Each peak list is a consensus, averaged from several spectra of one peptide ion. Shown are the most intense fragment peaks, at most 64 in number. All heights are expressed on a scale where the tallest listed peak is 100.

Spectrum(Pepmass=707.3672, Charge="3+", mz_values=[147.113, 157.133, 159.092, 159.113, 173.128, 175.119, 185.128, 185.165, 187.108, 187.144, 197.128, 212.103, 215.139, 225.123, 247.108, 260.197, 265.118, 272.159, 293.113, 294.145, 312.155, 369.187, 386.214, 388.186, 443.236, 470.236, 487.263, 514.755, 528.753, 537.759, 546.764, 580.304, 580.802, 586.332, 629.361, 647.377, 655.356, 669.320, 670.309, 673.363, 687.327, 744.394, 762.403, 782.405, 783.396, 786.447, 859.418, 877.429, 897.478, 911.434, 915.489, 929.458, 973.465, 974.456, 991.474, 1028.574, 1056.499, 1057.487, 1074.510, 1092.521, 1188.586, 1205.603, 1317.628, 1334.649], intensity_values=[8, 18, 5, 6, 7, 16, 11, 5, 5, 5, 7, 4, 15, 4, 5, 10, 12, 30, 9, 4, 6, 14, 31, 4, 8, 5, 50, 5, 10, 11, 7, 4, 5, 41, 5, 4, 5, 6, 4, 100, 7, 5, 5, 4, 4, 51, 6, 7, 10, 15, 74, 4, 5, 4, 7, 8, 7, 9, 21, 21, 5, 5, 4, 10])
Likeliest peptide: EYLKLDDNTIEISVTPNR (0.99)
PTMs: none | Share of listed intensity explained: 74% | Bond coverage: 13 of 17 | Protein's organism: Escherichia coli | Residues whose order the peaks leave open: E1-Y2, L3-L5, P16-N17
Explained peaks: [(175.12, "y1"), (386.21, "y3"), (487.26, "y4"), (586.33, "y5"), (673.36, "y6"), (786.45, "y7"), (915.49, "y8"), (1028.57, "y9"), (293.11, "b2"), (647.38, "b5"), (762.40, "b6"), (877.43, "b7"), (991.47, "b8"), (1092.52, "b9"), (546.76, "b9^2"), (1205.60, "b10"), (1334.65, "b11"), (369.19, "y3-NH3"), (470.24, "y4-NH3"), (655.36, "y6-H2O"), (897.48, "y8-H2O"), (388.19, "b3-H2O"), (629.36, "b5-H2O"), (744.39, "b6-H2O"), (859.42, "b7-H2O"), (974.46, "b8-NH3"), (1074.51, "b9-H2O"), (537.76, "b9-H2O^2"), (1188.59, "b10-NH3"), (1317.63, "b11-NH3"), (265.12, "a2"), (159.11, "int(SV-CO)"), (187.11, "int(SV)"), (187.14, "int(TI-CO)"), (197.13, "int(TI-H2O)"), (212.10, "int(PN)"), (215.14, "int(TI)")]

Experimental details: Sample: Escherichia coli. Fragmented using HCD.